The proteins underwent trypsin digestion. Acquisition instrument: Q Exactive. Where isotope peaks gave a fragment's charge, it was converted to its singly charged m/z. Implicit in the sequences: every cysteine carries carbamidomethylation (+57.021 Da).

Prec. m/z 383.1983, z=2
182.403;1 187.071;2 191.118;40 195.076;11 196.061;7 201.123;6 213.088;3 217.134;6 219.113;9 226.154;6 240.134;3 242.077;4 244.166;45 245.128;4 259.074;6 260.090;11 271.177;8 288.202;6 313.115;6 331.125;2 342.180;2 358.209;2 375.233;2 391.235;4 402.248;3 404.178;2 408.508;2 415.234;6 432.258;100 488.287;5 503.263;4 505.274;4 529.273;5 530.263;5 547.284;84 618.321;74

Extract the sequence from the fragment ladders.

From precursor m/z 383.1983 and charge 2+, the neutral mass comes to 764.382 Da.

Reading from the C-terminal end, the y series starts at water plus a proton (19.018):
y2 288.202: +269.184 = a gap (could be L/I + R, in either order)
y3 375.233: +87.031 = S
y4 432.258: +57.025 = G
y5 547.284: +115.026 = D
y6 618.321: +71.037 = A
MH+ exceeds the last y ion by 147.07, corresponding to F

Sequence with mass gaps: FADGS[269.184].

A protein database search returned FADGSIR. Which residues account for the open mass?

269.184 Da is IR, whose residues add up to 269.185.
Whole peptide: calculated 764.382 Da, measured 764.382.

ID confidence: confident, 99%
Ions assigned: y2 at 288.202 | y3 at 375.233 | y4 at 432.258 | y5 at 547.284 | y6 at 618.321 | b2 at 219.113 | y2-17 at 271.177 | y3-17 at 358.209 | y4-17 at 415.234 | y5-18 at 529.273 | a2 at 191.118 | internal-AD at 187.071 | internal-SI at 201.123 | internal-DGS-18 at 242.077 | internal-DGS at 260.090 | internal-ADGS at 331.125